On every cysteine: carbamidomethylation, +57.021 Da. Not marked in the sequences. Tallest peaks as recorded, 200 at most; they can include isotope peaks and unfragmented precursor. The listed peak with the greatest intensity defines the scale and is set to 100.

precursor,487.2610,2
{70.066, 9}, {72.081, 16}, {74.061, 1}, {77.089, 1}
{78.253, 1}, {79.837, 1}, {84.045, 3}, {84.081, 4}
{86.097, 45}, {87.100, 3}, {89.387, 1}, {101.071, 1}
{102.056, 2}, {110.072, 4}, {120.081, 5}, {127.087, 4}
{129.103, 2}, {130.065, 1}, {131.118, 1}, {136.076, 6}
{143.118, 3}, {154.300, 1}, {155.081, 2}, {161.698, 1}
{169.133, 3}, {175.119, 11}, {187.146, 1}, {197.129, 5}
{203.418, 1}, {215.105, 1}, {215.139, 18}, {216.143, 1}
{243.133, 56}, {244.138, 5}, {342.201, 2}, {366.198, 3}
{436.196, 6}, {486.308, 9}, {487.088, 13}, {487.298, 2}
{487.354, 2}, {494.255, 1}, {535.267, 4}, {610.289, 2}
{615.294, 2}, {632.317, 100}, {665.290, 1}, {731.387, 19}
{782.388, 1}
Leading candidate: LEVPVTCR, probability 99%
Elemental formula: C41H72N12O13S
Error: +1.2 ppm
Share of listed intensity explained: 81%
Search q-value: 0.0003
Observed mass: 972.507 Da
Annotation: 175.119 y1 | 436.196 y3 | 535.267 y4 | 632.317 y5 | 731.387 y6 | 366.198 y6++ | 243.133 b2 | 342.201 b3 | 615.294 y5-NH3 | 215.139 a2 | 169.133 int VP-CO | 197.129 int VP | 70.066 imm. P | 72.081 imm. V | 74.061 imm. T | 84.045 imm. E-H2O | 86.097 imm. L/I | 102.056 imm. E | 87.100 imm. L/I isotope | 216.143 a2 isotope | 244.138 b2 isotope

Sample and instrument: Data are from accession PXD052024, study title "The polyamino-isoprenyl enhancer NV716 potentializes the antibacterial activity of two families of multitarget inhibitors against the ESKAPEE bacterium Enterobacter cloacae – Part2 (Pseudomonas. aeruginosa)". The sample is from Pseudomonas aeruginosa BWHPSA046. Conditions of this sample: strain: PAO1; material: total cell lysate; extract: streptavidin enrichment of desthiobiotin-clicked proteins. Protein cleavage by trypsin. Instrument | Q Exactive Plus. These are deconvoluted peaks, so an ion of higher charge, the precursor included, can appear at its 1+ m/z.